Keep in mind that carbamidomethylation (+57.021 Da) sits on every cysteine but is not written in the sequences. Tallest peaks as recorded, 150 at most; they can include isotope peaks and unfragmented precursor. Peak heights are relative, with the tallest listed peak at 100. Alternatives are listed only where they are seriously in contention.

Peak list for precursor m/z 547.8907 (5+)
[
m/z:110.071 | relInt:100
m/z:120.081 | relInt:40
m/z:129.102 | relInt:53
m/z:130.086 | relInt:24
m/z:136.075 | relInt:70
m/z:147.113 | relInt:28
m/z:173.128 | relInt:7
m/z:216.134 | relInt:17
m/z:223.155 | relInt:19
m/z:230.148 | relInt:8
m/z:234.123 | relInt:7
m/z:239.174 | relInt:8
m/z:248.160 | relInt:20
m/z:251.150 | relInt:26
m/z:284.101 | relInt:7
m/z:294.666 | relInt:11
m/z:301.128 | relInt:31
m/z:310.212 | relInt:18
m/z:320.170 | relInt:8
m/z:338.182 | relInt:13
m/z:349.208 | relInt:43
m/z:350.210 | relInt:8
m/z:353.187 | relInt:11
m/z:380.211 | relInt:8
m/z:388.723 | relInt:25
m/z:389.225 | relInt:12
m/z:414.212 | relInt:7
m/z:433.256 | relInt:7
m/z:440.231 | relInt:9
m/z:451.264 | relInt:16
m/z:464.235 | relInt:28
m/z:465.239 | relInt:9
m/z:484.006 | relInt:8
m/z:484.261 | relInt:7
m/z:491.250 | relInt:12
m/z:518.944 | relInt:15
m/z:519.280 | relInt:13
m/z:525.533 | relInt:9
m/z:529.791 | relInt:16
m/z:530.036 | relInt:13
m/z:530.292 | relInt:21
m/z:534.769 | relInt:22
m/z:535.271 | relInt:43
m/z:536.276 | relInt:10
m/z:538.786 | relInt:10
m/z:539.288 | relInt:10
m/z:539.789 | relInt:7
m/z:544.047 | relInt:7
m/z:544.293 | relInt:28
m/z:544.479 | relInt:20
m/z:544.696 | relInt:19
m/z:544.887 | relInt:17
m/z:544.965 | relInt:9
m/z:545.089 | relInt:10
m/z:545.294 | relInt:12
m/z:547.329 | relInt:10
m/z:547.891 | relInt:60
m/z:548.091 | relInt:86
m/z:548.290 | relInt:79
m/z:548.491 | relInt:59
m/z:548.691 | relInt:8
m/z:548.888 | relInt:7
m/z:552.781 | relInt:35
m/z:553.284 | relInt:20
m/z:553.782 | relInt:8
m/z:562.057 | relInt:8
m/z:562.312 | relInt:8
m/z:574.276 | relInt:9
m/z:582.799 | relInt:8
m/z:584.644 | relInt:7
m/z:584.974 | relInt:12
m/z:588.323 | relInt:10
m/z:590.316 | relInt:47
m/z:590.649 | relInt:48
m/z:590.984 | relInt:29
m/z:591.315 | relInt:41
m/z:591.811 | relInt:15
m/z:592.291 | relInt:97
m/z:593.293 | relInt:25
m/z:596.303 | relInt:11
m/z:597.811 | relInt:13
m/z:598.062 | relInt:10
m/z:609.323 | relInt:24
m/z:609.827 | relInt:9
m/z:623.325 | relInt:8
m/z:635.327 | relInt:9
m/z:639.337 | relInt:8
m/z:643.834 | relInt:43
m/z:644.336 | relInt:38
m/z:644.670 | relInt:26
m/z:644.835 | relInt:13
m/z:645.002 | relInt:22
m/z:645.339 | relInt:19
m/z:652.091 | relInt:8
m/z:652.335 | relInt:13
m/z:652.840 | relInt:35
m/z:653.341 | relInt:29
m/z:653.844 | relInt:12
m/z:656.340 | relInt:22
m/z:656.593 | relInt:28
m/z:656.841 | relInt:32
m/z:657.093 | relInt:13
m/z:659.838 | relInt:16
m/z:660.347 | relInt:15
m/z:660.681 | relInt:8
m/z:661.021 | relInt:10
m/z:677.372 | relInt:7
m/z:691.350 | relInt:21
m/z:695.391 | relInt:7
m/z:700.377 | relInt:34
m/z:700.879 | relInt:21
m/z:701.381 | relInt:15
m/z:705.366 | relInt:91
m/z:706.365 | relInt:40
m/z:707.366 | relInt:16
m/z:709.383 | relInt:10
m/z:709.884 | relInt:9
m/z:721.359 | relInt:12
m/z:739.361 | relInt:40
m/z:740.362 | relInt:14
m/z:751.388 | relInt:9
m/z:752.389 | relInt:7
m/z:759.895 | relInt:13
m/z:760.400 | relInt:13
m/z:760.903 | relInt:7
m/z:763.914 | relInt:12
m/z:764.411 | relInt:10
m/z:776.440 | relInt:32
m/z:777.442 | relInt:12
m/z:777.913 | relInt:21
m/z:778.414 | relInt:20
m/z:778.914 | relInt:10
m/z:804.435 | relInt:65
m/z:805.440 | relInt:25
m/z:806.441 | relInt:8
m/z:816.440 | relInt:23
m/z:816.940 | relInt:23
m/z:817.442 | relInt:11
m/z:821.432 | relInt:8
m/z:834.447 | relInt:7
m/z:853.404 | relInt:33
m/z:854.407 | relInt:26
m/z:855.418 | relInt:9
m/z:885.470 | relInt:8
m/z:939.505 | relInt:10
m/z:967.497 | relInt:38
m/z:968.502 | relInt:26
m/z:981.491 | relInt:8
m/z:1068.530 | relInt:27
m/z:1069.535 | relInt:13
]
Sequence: ISRFSNVYHLSIHISKNFGADTTK, probability 0.99
Mods: none | Molecular formula: C123H191N35O36 | Mass error: -0.7 ppm | Cleavages seen: 18 of 23 | Source protein: PITH domain-containing protein 1 (PITHD1, Q9GZP4) | Position in protein: 143-166 | Taxon: Homo sapiens | Observed mass: 2734.417 Da | Order not fixed by the main ion series: I1-N6
Assigned peaks: 110.071 = imm(H), 592.291 = y6, 705.366 = b6, 548.091 = prec⁵⁺ M+1, 548.290 = prec⁵⁺ M+2, 136.075 = imm(Y), 804.435 = b7, 547.891 = prec⁵⁺, 548.491 = prec⁵⁺ M+3, 129.102 = y1-H2O, 590.649 = y16³⁺ M+1, 590.316 = y16³⁺, 643.834 = b11-H2O²⁺, 535.271 = y5, 349.208 = y3, 591.315 = y16³⁺ M+3, 706.365 = b6 M+1, 120.081 = imm(F), 739.361 = y7, 644.336 = b11-H2O²⁺ M+1, 967.497 = b8, 552.781 = b9²⁺, 652.840 = b11²⁺, 700.377 = b12-H2O²⁺, 853.404 = y8, 776.440 = a7, 301.128 = int. YH, 653.341 = b11²⁺ M+1, 590.984 = y16³⁺ M+2, 544.293 = prec-H2O⁵⁺, 147.113 = y1, 464.235 = y4, 1068.530 = y10, 968.502 = b8 M+1, 251.150 = int. HL, 854.407 = y8 M+1, 593.293 = y6 M+1, 805.440 = b7 M+1, 130.086 = y1-NH3, 609.323 = b10²⁺, 816.440 = y15²⁺, 816.940 = y15²⁺ M+1, 534.769 = y10²⁺, 777.913 = b13²⁺, 700.879 = b12-H2O²⁺ M+1, 778.414 = b13²⁺ M+1, 553.284 = b9²⁺ M+1, 544.479 = prec-NH3⁵⁺, 248.160 = y2, 645.339 = b11-H2O²⁺ M+3, 223.155 = int. HL-CO, 216.134 = int. SK, 659.838 = y12²⁺, 707.366 = b6 M+2, 451.264 = int. HLSI, 518.944 = b13³⁺, 701.381 = b12-H2O²⁺ M+2, 740.362 = y7 M+1, 759.895 = y14²⁺, 338.182 = int. HLS, 760.400 = y14²⁺ M+1, 644.835 = b11-H2O²⁺ M+2, 519.280 = b13³⁺ M+1, 1069.535 = y10 M+1, 777.442 = a7 M+1, 491.250 = y9²⁺, 653.844 = b11²⁺ M+2, 817.442 = y15²⁺ M+2, 353.187 = b6²⁺, 536.276 = y5 M+1, 709.383 = b12²⁺, 939.505 = a8, 778.914 = b13²⁺ M+2, 709.884 = b12²⁺ M+1, 440.231 = y12³⁺, 465.239 = y4 M+1, 751.388 = y14-NH3²⁺, 609.827 = b10²⁺ M+1, 553.782 = b9²⁺ M+2, 320.170 = int. HLS-H2O, 230.148 = y2-H2O, 981.491 = y9, 350.210 = y3 M+1, 806.441 = b7 M+2, 582.799 = y11-NH3²⁺, 760.903 = y14²⁺ M+2, 414.212 = int. YHL, 834.447 = b14²⁺, 173.128 = a2, 677.372 = a6

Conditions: Material from Homo sapiens was analysed. Digested with trypsin. Ion dissociation was performed by HCD.